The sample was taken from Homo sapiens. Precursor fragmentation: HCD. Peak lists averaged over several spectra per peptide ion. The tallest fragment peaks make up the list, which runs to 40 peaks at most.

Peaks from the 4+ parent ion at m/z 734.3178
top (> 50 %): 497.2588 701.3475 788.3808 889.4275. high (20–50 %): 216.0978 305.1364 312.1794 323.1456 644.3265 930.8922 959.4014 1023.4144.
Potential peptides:
- GQHGSGSSQSSGYGQHGSSSGQTSGFGQHR (0.90)
Calculated mass: 2933.2421 Da; Explained intensity: 96%; Backbone bonds with an ion: 8 of 29; Species: Homo sapiens; Residues the ladder does not order: G1-H3, G4-G21, G27-Q28, H29-R30
What each peak is: 216.0978 [internal SQ], 305.1364 [b3-H2O+], 312.1794 [y2+], 323.1456 [b3+], 497.2588 [y4+], 644.3265 [y5+], 701.3475 [y6+], 788.3808 [y7+], 889.4275 [y8+], 959.4014 [b21++], 1023.4144 [b22++]